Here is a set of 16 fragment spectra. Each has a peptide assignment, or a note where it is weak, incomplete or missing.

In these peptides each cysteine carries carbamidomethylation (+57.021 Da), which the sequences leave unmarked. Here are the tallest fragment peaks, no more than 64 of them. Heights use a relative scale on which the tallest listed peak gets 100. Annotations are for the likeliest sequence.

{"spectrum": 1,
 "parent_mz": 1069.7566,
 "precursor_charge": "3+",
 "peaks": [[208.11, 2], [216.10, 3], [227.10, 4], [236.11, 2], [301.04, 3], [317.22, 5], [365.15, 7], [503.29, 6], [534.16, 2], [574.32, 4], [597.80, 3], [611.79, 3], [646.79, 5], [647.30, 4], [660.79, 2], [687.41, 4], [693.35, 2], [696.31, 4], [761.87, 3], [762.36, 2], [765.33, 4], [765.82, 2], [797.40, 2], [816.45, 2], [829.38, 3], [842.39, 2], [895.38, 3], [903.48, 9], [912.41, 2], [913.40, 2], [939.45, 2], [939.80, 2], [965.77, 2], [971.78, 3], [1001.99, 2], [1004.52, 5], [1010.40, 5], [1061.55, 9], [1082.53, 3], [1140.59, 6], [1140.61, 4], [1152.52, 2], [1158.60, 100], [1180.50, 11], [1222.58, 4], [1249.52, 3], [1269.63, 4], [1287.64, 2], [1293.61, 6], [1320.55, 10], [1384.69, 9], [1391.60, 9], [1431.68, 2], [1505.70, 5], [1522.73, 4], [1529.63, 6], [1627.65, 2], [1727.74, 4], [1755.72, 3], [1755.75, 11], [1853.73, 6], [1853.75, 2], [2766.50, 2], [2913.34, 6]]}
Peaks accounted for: y3 +GLK = 317.22 | y5 +GE = 503.29 | y6 +A = 574.32 | y7 +L = 687.41 | y8 +E = 816.45 | y9 +S = 903.48 | y10 +T = 1004.52 | y11 +G = 1061.55 | y12 +P = 1158.60 | y13 +E = 1287.64 | y14 +P = 1384.69 | b3 +AGS = 216.10 | b9 = 895.38 | b10 +D = 1010.40 | b12 +GL = 1180.50 | y12-H2O = 1140.59 | y13-H2O = 1269.63 | b10-H3PO4 = 912.41 | b12-H3PO4 = 1082.53 | b13-H3PO4 = 1249.52 | b14-H3PO4 = 1320.55 | b14-H3PO4++ = 660.79 | b15-H3PO4 = 1391.60 | b15-H3PO4++ = 696.31 | internal-PE = 227.10
Call: AGSLAGRS(ph)DDGLS(ph)AAS(ph)S(ph)PEPGTSELAGEGLK (confidence 65%); or AGS(ph)LAGRSDDGLS(ph)AAS(ph)S(ph)PEPGTSELAGEGLK (confidence 15%)
Localization is not certain.
Protein match: B-cell lymphoma/leukemia 11B (BCL11B, Q9C0K0); Residues: 481-511

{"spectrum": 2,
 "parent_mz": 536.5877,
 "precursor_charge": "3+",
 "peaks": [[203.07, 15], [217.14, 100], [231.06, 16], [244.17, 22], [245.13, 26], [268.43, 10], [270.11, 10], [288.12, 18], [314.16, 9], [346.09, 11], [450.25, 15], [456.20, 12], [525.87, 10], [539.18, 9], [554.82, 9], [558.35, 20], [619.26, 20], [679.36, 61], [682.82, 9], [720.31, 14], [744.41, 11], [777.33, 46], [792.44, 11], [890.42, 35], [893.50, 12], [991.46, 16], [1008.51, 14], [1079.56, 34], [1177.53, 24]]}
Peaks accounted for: y2 +PK = 244.17 | y5 +AHS(ph) = 619.26 | y6 +T = 720.31 | y7 +G = 777.33 | y8 +L = 890.42 | y9 +T = 991.46 | y11 +AD = 1177.53 | b2 +LM = 245.13 | y4-H3PO4 = 450.25 | y7-H3PO4 = 679.36 | y8-H3PO4 = 792.44 | y10-H3PO4 = 1008.51 | y11-H3PO4 = 1079.56 | b3-H2O = 314.16 | a2 = 217.14 | internal-ADT-H2O = 270.11 | internal-ADT = 288.12
Call: LMSVADTLGTAHS(ph)PK (confidence 98%)
Formula: C65H111N18O25PS; Protein match: Probable E3 ubiquitin-protein ligase IRF2BPL (IRF2BPL, Q9H1B7); Residues: 627-641

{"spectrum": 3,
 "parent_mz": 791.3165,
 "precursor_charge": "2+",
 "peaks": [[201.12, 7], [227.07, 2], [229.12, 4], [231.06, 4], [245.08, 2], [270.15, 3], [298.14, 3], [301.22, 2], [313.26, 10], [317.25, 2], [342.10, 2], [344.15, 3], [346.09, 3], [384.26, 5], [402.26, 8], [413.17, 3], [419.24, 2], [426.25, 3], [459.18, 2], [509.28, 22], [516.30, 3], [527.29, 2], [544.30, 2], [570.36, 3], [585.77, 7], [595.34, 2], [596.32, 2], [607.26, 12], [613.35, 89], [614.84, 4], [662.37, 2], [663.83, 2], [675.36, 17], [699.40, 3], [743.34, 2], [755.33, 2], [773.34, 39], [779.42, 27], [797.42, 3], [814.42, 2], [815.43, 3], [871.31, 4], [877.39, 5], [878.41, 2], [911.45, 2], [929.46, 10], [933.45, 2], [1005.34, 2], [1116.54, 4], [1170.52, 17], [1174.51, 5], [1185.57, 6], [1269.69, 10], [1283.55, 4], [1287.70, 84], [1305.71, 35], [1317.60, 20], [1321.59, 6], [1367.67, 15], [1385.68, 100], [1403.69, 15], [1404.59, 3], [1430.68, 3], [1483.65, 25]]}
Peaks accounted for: y3 +PFR = 419.24 | y4 +P = 516.30 | y5 +P = 613.35 | y7 +PS(ph) = 877.39 | b2 +SL = 201.12 | y5-NH3 = 596.32 | y7-H3PO4 = 779.42 | y9-H3PO4 = 1116.54 | b3-H3PO4 = 270.15 | b4-H3PO4 = 426.25 | b5-H3PO4 = 607.26 | b7-H3PO4 = 871.31
Call: SLS(ph)RT(ph)PS(ph)PPPFR (confidence 95%); or S(ph)LSRT(ph)PS(ph)PPPFR (confidence 5%)
Localization is not certain.
Formula: C60H99N18O26P3; Protein match: Arginine/serine-rich coiled-coil protein 2 (RSRC2, Q7L4I2); Residues: 216-227

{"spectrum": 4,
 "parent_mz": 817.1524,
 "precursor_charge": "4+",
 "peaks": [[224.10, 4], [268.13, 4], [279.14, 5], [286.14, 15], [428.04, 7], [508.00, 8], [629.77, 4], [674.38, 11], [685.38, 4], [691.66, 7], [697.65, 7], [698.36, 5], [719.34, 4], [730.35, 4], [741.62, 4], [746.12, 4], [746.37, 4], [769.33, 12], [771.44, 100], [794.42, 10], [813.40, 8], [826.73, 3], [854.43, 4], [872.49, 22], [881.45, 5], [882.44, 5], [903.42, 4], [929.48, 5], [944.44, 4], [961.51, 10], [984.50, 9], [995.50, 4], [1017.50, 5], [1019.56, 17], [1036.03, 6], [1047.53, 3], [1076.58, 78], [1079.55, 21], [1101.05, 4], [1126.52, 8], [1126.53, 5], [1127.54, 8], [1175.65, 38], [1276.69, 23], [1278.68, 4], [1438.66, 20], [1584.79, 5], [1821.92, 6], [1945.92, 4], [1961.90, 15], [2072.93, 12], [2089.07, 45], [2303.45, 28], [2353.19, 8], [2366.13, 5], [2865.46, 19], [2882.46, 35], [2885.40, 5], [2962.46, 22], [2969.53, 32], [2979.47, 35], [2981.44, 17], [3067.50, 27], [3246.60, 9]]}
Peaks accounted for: y6 = 674.38 | y7 +P = 771.44 | y8 +T = 872.49 | y9 +F = 1019.56 | y10 +G = 1076.58 | y11 +V = 1175.65 | y12 +T = 1276.69 | y17 = 1821.92 | y20 +PGL = 2089.07 | y29 = 3067.50 | b3 +TPS = 286.14 | b20+++ = 697.65 | y20-H2O++ = 1036.03 | y28-H3PO4 = 2882.46 | y28-H2O = 2962.46 | y29-H3PO4 = 2969.53 | b3-H2O = 268.13 | b11-H3PO4 = 1079.55 | b20-H2O = 2072.93
Call: TPSPSSSRPIS(ph)PGLSYASHTVGFTPPTSLTR (confidence 55%); or TPSPSS(ph)SRPISPGLSYASHTVGFTPPTSLTR (confidence 10%); or TPSPSSS(ph)RPISPGLSYASHTVGFTPPTSLTR (confidence 10%); or TPSPS(ph)SSRPISPGLSYASHTVGFTPPTSLTR (confidence 5%)
Localization is not certain.
Protein match: Coiled-coil domain-containing protein 6 (CCDC6, Q16204); Residues: 357-387

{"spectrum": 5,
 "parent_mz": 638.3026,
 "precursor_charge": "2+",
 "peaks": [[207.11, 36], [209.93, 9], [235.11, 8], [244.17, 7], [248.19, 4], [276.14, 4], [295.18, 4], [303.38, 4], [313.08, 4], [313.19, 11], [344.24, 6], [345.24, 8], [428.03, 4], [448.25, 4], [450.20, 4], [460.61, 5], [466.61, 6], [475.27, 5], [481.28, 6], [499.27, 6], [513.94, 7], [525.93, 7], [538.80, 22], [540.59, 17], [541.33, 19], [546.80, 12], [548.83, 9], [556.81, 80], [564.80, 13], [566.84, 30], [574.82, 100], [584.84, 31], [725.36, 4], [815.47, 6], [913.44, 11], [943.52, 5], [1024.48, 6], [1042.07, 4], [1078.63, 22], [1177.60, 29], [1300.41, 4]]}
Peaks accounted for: y2 +PK = 244.17 | y6 = 725.36 | y8 +ST = 913.44 | b2 +SF = 235.11 | b4 +QS = 450.20 | y3-H3PO4 = 313.19 | y8-H3PO4 = 815.47 | y9-H3PO4 = 943.52 | y9-NH3 = 1024.48 | a2 = 207.11
Call: SFQSTSVKS(ph)PK (confidence 85%)
Formula: C52H87N14O21P; Protein match: LIM domain and actin-binding protein 1 (LIMA1, Q9UHB6); Residues: 596-606

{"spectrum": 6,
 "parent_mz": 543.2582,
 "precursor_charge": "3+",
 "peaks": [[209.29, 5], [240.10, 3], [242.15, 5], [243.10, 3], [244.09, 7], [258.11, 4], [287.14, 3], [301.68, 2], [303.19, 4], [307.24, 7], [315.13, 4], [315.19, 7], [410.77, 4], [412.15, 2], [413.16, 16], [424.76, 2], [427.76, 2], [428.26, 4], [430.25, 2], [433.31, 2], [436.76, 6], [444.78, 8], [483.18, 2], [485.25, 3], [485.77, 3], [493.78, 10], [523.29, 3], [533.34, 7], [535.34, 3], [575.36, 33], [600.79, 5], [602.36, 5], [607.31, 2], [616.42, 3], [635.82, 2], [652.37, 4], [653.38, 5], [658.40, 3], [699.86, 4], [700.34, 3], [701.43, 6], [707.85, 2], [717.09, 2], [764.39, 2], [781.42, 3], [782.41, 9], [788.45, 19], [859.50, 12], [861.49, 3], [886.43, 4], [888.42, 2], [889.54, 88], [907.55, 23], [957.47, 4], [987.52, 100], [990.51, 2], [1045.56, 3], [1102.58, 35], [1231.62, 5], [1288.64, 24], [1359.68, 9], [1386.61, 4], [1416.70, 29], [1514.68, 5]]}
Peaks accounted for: no ion series assigned
Call: none found

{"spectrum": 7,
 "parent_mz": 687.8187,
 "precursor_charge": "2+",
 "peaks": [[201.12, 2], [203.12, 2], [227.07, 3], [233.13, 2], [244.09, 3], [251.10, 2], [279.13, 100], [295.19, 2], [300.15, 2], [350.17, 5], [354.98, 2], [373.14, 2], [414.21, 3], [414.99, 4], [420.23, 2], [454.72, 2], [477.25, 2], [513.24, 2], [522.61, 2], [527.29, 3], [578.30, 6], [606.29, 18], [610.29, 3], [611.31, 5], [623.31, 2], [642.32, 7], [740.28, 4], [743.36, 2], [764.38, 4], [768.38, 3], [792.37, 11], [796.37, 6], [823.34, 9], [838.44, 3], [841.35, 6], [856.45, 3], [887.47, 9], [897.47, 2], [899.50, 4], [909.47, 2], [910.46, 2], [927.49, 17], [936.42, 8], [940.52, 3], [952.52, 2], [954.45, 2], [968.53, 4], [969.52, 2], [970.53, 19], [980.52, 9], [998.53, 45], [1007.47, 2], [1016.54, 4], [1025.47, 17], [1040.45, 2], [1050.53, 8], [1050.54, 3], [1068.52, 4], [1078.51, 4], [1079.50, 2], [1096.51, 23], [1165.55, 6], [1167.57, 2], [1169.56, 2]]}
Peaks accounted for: y2 +PY = 279.13 | y3 +A = 350.17 | b7 = 841.35 | b9 +LA = 1025.47 | b9++ = 513.24 | b10 +A = 1096.51 | b4-H3PO4 = 414.21 | b5-H3PO4 = 527.29 | b6-H3PO4 = 642.32 | b7-H3PO4 = 743.36 | b7-H2O = 823.34 | b8-H3PO4 = 856.45 | b8-H2O = 936.42 | b9-H3PO4 = 927.49 | b9-H2O = 1007.47 | b10-H3PO4 = 998.53 | b10-H2O = 1078.51 | a10 = 1068.52
Call: RTSS(ph)LDTLAAPY (confidence 50%); or RTS(ph)SLDTLAAPY (confidence 30%); or RT(ph)SSLDTLAAPY (confidence 15%)
Localization is not certain.
Protein match: Protein FAM117B (FAM117B, Q6P1L5); Residues: 217-228

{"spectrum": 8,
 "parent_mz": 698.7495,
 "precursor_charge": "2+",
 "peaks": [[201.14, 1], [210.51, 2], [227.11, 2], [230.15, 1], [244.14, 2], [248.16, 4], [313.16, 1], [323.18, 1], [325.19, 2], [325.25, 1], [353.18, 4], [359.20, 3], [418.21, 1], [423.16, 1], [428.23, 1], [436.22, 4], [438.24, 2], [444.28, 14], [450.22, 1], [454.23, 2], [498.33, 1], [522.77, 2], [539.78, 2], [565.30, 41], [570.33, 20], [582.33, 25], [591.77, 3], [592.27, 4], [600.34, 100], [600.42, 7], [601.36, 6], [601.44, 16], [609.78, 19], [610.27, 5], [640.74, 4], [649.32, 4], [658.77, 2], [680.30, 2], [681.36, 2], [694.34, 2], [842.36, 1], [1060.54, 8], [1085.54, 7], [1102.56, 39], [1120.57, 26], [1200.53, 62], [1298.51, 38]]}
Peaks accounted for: y3 +PSR = 359.20 | b2 +SR = 244.14 | y4-H3PO4 = 428.23 | b2-NH3 = 227.11 | b3-H3PO4 = 313.16 | b4-H3PO4 = 450.22
Call: SRS(ph)HS(ph)RS(ph)PSR (confidence 85%)
Formula: C44H80N21O25P3; Protein match: Protein SCAF11 (SCAF11, Q99590); Residues: 935-944

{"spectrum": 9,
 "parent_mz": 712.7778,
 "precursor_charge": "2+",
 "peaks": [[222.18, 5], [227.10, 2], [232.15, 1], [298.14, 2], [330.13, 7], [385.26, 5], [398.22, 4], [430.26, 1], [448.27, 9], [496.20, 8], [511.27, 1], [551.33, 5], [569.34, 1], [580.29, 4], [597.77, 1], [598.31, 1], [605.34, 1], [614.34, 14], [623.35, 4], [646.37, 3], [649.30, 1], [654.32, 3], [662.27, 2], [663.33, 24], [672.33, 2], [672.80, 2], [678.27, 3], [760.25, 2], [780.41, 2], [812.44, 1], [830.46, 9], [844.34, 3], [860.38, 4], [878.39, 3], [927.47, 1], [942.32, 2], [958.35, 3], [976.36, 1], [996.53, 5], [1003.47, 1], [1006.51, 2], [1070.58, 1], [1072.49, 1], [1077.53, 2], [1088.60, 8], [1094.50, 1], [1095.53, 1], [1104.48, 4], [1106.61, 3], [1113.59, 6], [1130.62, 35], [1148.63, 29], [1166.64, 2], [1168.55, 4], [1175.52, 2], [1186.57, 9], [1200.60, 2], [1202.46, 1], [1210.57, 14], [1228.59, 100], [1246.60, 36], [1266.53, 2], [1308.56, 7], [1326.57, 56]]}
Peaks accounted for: y3 +PLR = 385.26 | y5 +PS(ph) = 649.30 | y5-H3PO4 = 551.33 | y8-H3PO4 = 1003.47 | y9-H3PO4++ = 580.29 | b4-H3PO4 = 511.27 | b5-H3PO4 = 678.27 | b7-H3PO4 = 942.32
Call: S(ph)RERS(ph)PS(ph)PLR (confidence 90%)
Formula: C48H88N19O25P3; Protein match: Calcium-regulated heat-stable protein 1 (CARHSP1, Q9Y2V2); Residues: 26-35

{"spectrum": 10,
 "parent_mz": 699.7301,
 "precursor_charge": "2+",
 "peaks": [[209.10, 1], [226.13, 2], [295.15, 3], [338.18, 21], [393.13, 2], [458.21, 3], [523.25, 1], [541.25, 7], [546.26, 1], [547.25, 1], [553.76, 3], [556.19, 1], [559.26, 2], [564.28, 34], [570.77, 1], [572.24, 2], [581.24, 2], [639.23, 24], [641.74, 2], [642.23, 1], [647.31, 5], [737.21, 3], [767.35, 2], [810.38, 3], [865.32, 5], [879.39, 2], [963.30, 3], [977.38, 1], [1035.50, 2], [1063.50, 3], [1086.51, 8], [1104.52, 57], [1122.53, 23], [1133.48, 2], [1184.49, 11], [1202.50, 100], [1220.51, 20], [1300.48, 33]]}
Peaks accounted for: y2 +YR = 338.18 | y4 +PE = 564.28 | y4-H2O = 546.26 | y4-NH3 = 547.25 | y5-H3PO4 = 647.31 | y6-H3PO4 = 810.38 | y7-H3PO4 = 977.38 | y8-H3PO4 = 1133.48 | b2-H3PO4 = 226.13 | b3-H3PO4 = 393.13 | b4-H3PO4 = 556.19 | b5-H3PO4 = 737.21 | b7-H3PO4 = 963.30
Call: S(ph)RS(ph)YT(ph)PEYR (confidence 90%)
Formula: C50H78N15O26P3; Protein match: Transformer-2 protein homolog alpha (TRA2A, Q13595); Residues: 84-92

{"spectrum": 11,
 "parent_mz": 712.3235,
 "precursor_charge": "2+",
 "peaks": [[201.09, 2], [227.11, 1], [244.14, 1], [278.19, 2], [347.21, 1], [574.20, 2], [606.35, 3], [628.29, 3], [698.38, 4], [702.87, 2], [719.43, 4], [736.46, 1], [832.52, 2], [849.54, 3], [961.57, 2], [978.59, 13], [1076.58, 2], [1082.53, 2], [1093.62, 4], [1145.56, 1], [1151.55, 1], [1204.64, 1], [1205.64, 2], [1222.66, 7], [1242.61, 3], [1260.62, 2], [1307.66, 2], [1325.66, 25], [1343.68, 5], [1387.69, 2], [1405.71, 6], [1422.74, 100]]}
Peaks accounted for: y6 = 698.38 | b2 +SR = 244.14 | y10-H3PO4 = 1082.53 | b2-NH3 = 227.11 | b6-H3PO4 = 628.29 | b11-H3PO4 = 1151.55
Call: SRPSMS(ph)PTPLDR (confidence 70%); or SRPS(ph)MSPTPLDR (confidence 15%)
Localization is not certain.
Protein match: Serine/arginine repetitive matrix protein 2 (SRRM2, Q9UQ35); Residues: 2118-2129

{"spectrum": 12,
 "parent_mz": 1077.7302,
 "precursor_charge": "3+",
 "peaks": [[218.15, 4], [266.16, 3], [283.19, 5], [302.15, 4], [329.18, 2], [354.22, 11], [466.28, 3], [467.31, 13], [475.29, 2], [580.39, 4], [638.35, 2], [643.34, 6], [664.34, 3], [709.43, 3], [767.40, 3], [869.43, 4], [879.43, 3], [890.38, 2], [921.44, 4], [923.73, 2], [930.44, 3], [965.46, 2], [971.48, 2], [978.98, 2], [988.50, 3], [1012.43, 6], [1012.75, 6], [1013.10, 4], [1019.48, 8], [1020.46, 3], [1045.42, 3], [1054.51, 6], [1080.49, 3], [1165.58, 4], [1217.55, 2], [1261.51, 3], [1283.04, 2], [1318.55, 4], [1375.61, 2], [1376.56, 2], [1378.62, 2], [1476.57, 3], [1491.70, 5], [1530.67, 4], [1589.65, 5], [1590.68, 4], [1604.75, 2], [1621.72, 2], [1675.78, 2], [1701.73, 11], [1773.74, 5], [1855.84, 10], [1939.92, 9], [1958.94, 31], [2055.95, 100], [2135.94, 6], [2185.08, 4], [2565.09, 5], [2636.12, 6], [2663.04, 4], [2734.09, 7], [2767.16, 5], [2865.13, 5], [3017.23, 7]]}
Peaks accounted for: y2 +AK = 218.15 | y4 +KE = 475.29 | y5 +Y = 638.35 | y6 +E = 767.40 | b3 +GLM = 302.15 | b7 = 643.34 | b9 +PE = 869.43 | b11 +GQ = 1054.51 | y3-H2O = 329.18 | y8-H3PO4 = 965.46 | y8-H2O = 1045.42 | y9-H3PO4 = 1080.49 | y10-H3PO4 = 1261.51 | b15-H3PO4 = 1530.67
Call: GLMAGGRPEGQYS(ph)EDEDT(ph)DT(ph)DEYKEAK (confidence 85%)
Formula: C123H190N33O61P3S; Protein match: Chaperone Ric-8A (RIC8A, Q9NPQ8); Residues: 424-450

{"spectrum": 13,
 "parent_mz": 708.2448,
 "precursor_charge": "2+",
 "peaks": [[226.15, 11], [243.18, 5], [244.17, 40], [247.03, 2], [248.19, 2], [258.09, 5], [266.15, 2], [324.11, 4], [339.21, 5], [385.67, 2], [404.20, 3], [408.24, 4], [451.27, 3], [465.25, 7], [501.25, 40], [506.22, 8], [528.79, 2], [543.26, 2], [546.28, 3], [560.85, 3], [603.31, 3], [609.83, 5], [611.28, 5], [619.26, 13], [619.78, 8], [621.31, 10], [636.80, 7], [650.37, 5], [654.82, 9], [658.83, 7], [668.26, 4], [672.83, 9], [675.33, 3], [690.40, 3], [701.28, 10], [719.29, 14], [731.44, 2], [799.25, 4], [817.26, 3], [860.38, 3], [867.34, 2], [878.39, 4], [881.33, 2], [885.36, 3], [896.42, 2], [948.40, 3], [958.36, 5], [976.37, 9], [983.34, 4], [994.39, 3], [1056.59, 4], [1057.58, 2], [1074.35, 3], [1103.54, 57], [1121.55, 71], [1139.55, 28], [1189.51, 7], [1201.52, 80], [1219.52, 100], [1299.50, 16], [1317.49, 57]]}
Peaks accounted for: y2 +PK = 244.17 | y3 +C = 404.20 | y4 +P = 501.25 | b2 +RS(ph) = 324.11 | y2-H2O = 226.15 | y8-H3PO4 = 881.33 | b3-H3PO4 = 339.21 | b4-H3PO4 = 506.22 | b7-H3PO4 = 817.26 | b9-H3PO4 = 1074.35
Call: RS(ph)LS(ph)GSS(ph)PCPK (confidence 60%); or RS(ph)LSGS(ph)S(ph)PCPK (confidence 25%); or RS(ph)LS(ph)GS(ph)SPCPK (confidence 10%)
Localization is not certain.
Protein match: Serine/arginine repetitive matrix protein 2 (SRRM2, Q9UQ35); Residues: 777-787

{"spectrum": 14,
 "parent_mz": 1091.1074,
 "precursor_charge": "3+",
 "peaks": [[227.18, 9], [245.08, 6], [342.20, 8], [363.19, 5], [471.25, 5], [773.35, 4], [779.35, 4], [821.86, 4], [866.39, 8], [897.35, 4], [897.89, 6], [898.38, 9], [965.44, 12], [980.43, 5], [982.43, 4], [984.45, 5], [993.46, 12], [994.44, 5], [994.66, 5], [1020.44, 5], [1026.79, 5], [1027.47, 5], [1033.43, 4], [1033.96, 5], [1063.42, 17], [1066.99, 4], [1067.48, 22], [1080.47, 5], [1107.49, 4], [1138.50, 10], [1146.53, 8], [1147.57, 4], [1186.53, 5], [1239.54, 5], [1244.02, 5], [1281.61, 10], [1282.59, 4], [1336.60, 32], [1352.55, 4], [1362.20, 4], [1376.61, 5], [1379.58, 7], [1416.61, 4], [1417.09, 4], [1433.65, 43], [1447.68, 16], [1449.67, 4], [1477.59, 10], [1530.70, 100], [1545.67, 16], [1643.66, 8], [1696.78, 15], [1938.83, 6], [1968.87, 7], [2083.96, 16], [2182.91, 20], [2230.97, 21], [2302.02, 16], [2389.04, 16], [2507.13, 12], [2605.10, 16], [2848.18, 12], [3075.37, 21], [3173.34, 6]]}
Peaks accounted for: y3 +SEK = 363.19 | y7 = 779.35 | y8 +S = 866.39 | y9 +N = 980.43 | y10 +S = 1067.48 | y11 +A = 1138.50 | y12 +T = 1239.54 | y13 +P = 1336.60 | y14 +P = 1433.65 | y15 +P = 1530.70 | y17++ +PS(ph) = 897.89 | b2 +LL = 227.18 | b3 +D = 342.20 | b4 +E = 471.25 | b13 = 1477.59 | y14-NH3 = 1416.61 | y17-H3PO4 = 1696.78 | y24-H3PO4++ = 1244.02 | b13-H3PO4 = 1379.58 | b15-H3PO4 = 1643.66 | internal-DE = 245.08
Call: LLDESES(ph)AAS(ph)SRAPS(ph)PPPTASNSSNSQSEK (confidence 35%); or LLDESES(ph)AASS(ph)RAPS(ph)PPPTASNSSNSQSEK (confidence 30%); or LLDESESAAS(ph)S(ph)RAPS(ph)PPPTASNSSNSQSEK (confidence 20%)
Localization is not certain.
Protein match: Mesoderm induction early response protein 1 (MIER1, Q8N108); Residues: 363-392

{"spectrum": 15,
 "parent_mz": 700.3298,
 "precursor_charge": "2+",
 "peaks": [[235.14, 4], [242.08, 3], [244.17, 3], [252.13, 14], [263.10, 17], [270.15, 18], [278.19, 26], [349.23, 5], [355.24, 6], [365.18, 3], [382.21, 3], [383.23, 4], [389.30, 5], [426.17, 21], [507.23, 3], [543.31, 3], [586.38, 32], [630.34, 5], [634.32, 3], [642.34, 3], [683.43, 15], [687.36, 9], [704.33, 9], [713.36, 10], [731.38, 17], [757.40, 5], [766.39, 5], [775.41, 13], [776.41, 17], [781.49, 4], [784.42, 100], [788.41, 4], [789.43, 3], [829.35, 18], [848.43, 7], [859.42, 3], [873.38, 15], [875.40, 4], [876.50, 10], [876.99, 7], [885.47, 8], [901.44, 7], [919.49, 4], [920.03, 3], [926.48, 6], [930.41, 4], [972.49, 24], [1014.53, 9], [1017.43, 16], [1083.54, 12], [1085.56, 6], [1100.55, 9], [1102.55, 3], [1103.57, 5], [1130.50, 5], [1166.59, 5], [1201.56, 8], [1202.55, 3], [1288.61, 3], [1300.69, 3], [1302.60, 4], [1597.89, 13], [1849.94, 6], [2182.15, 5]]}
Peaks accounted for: y2 +PK = 244.17 | y7 = 829.35 | y8 +T = 930.41 | y9 +S = 1017.43 | y11 +AL = 1201.56 | y12 +T = 1302.60 | b3 +PTA = 270.15 | b4 +L = 383.23 | y6-H3PO4 = 634.32 | y11-H3PO4 = 1103.57 | b3-H2O = 252.13 | a4 = 355.24
Call: PTALSTPSFSS(ph)PK (confidence 60%); or PTALSTPSFS(ph)SPK (confidence 20%); or PTALSTPS(ph)FSSPK (confidence 15%)
Localization is not certain.
Protein match: MORC family CW-type zinc finger protein 3 (MORC3, Q14149); Residues: 493-505

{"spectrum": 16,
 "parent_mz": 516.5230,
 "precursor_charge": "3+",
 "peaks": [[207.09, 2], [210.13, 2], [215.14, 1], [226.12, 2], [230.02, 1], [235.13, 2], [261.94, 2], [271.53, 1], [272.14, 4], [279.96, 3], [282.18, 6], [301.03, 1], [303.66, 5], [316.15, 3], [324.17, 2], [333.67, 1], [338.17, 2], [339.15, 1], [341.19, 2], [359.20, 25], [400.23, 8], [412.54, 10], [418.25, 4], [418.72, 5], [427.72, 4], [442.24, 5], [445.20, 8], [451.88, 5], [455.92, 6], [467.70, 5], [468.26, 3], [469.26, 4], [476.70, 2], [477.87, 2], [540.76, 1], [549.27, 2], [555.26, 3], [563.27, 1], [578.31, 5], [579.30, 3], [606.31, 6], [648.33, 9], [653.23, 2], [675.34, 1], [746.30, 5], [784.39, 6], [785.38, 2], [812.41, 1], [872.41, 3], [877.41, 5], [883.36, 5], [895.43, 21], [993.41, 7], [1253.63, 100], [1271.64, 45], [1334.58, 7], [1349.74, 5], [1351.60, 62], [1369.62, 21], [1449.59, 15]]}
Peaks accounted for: y3 +PSR = 359.20 | y5++ +HT(ph) = 339.15 | b2 +RD = 272.14 | b3 +K = 400.23 | y3-H2O = 341.19 | y4-H3PO4 = 442.24 | y5-H3PO4 = 579.30 | y6-H3PO4 = 746.30 | y7-H3PO4 = 883.36 | b4-H3PO4 = 469.26 | b4-H3PO4++ = 235.13 | b5-H3PO4 = 606.31 | b5-H3PO4++ = 303.66
Call: RDKS(ph)HS(ph)HT(ph)PSR (confidence 99%)
Formula: C52H89N22O27P3; Protein match: Serine/arginine repetitive matrix protein 2 (SRRM2, Q9UQ35); Residues: 469-479

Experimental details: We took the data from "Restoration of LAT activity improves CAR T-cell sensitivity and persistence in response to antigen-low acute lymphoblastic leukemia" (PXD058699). This one is from Homo sapiens. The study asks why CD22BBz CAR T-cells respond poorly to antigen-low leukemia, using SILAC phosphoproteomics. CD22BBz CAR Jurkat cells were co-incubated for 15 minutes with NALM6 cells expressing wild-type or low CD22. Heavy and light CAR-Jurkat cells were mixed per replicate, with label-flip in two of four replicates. Digested with trypsin. Instrument: Q Exactive HF-X. Where isotope peaks gave a fragment's charge, it was converted to its singly charged m/z.